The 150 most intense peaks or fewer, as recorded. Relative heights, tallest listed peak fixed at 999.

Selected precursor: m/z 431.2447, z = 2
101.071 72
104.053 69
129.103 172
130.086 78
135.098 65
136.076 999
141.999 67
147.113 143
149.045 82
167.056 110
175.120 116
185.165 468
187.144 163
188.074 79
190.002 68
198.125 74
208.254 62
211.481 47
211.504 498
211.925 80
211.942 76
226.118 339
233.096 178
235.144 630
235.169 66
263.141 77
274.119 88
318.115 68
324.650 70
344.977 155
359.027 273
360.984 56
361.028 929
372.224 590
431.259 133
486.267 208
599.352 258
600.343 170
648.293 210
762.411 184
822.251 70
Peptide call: VYINPQK
Confidence: 99%
Next best: none close
Calculated monoisotopic mass: 860.4756 Da | Error: -0.9 ppm | Bond coverage: 5 of 6 | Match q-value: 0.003 | Protein: Cell wall-binding protein YqgA (yqgA, P54484) | Protein positions: 135-141 | Species: Bacillus subtilis | Precursor neutral mass: 860.475 Da | Termini: one end was not made by the enzyme | Residues the ladder does not order: P5-Q6
Marked peaks:
- Q immonium, 101.071
- y1-H2O, 129.103
- y1-NH3, 130.086
- Y immonium, 136.076
- y1, 147.113
- a2, 235.144
- b2, 263.141
- y3, 372.224
- y4, 486.267
- y5, 599.352
- y6, 762.411

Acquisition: The sample was prepared from Bacillus subtilis subsp. subtilis str. 168. Protein cleavage by trypsin. Spectra were acquired on Q Exactive.